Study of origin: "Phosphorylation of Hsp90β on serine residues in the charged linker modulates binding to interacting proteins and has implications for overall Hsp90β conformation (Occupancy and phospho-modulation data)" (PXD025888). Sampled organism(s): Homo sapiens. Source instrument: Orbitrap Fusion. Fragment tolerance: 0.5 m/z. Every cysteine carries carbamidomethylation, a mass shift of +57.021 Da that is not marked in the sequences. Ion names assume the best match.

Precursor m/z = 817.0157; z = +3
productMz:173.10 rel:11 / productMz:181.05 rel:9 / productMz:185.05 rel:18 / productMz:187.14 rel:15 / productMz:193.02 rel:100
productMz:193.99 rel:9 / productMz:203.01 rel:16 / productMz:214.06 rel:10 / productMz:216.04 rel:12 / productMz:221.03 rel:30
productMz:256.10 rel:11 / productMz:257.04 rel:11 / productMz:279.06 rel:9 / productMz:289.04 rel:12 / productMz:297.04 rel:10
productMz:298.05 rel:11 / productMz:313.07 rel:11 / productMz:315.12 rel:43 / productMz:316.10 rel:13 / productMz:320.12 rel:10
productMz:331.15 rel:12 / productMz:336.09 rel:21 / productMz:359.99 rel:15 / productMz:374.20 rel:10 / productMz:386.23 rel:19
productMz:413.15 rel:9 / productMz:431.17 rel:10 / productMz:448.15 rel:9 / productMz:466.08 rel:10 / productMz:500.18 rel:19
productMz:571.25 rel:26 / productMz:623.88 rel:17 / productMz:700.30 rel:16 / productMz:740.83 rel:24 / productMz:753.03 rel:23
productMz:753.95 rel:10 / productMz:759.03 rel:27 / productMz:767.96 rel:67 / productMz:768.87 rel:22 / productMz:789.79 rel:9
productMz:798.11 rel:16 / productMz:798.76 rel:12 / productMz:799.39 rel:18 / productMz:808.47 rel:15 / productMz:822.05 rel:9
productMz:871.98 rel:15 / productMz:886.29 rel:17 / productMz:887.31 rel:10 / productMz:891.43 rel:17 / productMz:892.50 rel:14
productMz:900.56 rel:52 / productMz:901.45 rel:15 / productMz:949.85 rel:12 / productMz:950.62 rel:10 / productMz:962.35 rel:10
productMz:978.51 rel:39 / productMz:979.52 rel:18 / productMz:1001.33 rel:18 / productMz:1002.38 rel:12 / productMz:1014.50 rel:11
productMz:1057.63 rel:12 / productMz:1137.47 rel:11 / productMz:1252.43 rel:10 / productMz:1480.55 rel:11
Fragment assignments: 193.02 -> a2, 203.01 -> b2-H2O, 221.03 -> b2, 315.12 -> y2, 336.09 -> b3, 386.23 -> y3, 500.18 -> y4, 571.25 -> y5, 700.30 -> y6, 740.83 -> y13 2+, 798.11 -> y22 3+ or y14 2+, 871.98 -> y15 2+, 886.29 -> y7, 887.31 -> y7 13C, 900.56 -> y16 2+, 949.85 -> y17 2+, 978.51 -> y18 2+, 1001.33 -> y8, 1002.38 -> y8 13C, 1057.63 -> y20 2+, 1137.47 -> y9, 1252.43 -> y10, 1480.55 -> y13
Possible peptides:
* GYDSAGVGFDGGNDK[+8.0142]DWEANACK[+8.0142] - secure
Modified residues: a heavy SILAC label on K15 and a heavy SILAC label on K23 | Chemical formula: C90[13C]12H145N25[15N]4O39S | Theoretical neutral mass: 2448.0259 Da | Share of listed intensity explained: 49% | Bonds covered: 16 of 22 | Stretches of unproven order: G1-Y2, S4-A5, F9-D10, G11-N13, C22-K23